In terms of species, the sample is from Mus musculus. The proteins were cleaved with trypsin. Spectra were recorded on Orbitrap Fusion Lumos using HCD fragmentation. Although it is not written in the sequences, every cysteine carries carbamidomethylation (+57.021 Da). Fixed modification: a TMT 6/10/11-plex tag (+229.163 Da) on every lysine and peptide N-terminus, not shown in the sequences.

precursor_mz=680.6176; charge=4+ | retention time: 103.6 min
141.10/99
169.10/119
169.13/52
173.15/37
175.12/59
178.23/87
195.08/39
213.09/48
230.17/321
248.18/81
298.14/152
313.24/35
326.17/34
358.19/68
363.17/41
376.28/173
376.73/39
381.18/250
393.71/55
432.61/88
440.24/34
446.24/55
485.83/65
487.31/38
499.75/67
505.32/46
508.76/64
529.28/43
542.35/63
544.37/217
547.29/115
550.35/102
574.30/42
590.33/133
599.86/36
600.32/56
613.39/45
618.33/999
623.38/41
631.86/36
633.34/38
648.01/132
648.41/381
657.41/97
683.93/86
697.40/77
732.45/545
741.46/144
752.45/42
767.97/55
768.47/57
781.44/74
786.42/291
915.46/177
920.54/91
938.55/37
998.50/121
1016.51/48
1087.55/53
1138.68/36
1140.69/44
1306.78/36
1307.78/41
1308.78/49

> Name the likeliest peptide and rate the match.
{"SETAPAETAAPAPVEKS[Phospho]PAK": "99%"}

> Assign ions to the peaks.
y1 +K (376.28); y3 +PA (544.37); y8^2+ (697.40); y10^2+ +PA (781.44); b2 +SE (446.24); b3 +T (547.29); b4 +A (618.33); b6 +PA (786.42); b7 +E (915.46); b8 +T (1016.51); b9 +A (1087.55); y4-H3PO4 (613.39); y5-H3PO4^2+ (485.83); y6-H3PO4^2+ (550.35); y6-H2O^2+ (590.33); y8-H3PO4^2+ (648.41); y9-H3PO4^2+ (683.93); y10-H3PO4^2+ (732.45); y11-H3PO4^2+ (767.97); b3-H2O (529.28); b4-H2O (600.32); b8-H2O (998.50); internal AP-CO (141.10); internal AP (169.10); internal PAE (298.14); internal PVE (326.17); internal EK (487.31); tag ion (230.17); y11-H3PO4^2+ isotope (768.47)

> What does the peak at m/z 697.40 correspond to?
That's y8^2+ at m/z 697.40, in other words the last 8 residues (PVEKSPAK), charge 2+.